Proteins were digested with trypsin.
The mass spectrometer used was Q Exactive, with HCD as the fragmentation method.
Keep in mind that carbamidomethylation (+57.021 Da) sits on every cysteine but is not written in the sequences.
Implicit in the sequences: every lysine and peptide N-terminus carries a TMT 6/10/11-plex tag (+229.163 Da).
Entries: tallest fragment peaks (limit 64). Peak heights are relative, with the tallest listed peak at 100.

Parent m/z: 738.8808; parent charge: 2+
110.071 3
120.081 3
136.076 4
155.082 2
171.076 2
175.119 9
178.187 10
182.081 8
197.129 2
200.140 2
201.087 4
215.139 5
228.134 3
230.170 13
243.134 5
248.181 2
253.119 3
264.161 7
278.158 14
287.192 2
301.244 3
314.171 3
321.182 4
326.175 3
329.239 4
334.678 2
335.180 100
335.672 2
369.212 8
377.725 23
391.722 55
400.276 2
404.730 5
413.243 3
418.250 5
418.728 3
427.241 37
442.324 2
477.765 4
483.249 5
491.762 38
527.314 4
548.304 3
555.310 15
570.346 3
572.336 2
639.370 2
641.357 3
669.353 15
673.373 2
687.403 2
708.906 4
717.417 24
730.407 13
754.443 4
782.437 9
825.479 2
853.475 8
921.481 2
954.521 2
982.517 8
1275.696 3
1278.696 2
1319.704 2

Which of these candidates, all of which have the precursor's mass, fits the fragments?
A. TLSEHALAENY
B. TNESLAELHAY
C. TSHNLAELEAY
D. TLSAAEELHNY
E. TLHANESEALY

TSHNLAELEAY, candidate C. Matched fragment ions of the b and y series: 1 for A, 2 for B, 12 for C, 1 for D and 3 for E.

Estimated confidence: very high
Peak annotations: 110.07 (Imm-H), 136.08 (Imm-Y), 182.08 (y1), 200.14 (internal NL-CO), 201.09 (internal AE), 215.14 (internal EL-CO), 228.13 (internal NL), 230.17 (cleaved tag), 243.13 (internal EL), 253.12 (y2), 314.17 (internal LAE), 391.72 (b5²⁺), 418.25 (b2), 418.73 (b6-NH3²⁺), 427.24 (b6²⁺), 483.25 (b7-NH3²⁺), 491.76 (b7²⁺), 527.31 (a3), 548.30 (b8²⁺), 555.31 (b3), 641.36 (a4), 669.35 (b4), 754.44 (a5), 782.44 (b5), 825.48 (a6), 853.48 (b6), 954.52 (a7), 982.52 (b7)